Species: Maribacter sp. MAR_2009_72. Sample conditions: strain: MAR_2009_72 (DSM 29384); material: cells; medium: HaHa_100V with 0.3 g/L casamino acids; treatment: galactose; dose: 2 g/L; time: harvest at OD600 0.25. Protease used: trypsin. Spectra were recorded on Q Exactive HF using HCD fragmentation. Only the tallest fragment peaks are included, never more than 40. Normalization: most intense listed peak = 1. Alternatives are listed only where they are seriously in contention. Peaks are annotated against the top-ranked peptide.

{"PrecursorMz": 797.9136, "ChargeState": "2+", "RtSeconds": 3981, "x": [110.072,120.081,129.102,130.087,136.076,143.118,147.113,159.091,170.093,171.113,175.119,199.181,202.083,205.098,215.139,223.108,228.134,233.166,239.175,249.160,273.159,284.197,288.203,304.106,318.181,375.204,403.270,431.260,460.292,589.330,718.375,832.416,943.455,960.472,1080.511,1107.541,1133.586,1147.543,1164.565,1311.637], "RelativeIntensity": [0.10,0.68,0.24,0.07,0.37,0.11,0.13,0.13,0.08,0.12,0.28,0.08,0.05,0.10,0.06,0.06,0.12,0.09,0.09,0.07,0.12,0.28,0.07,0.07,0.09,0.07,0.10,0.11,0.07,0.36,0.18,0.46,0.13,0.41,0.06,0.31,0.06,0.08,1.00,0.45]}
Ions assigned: 120.081 [immonium F] | 143.118 [a_2] | 171.113 [b_2] | 175.119 [y_1] | 205.098 [internal FG] | 284.197 [b_3] | 288.203 [y_2] | 318.181 [internal GIF] | 375.204 [internal GIFG] | 403.270 [a_4] | 431.260 [b_4] | 589.330 [y_5] | 718.375 [y_6] | 832.416 [y_7] | 943.455 [y_8-NH3] | 960.472 [y_8] | 1107.541 [y_9] | 1147.543 [b_11-NH3] | 1164.565 [b_11] | 1311.637 [y_11]
Likeliest peptide: LGIFGFQNEGTE[+14.0157]LR
ID confidence: strong
PTMs: methylation on E12; Molecular formula: C72H111N19O22; Mass error: -1.5 ppm; Explained intensity: 72%; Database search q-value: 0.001; Neutral mass: 1593.813 Da; Order taken from the database: L1-G2, G10-T11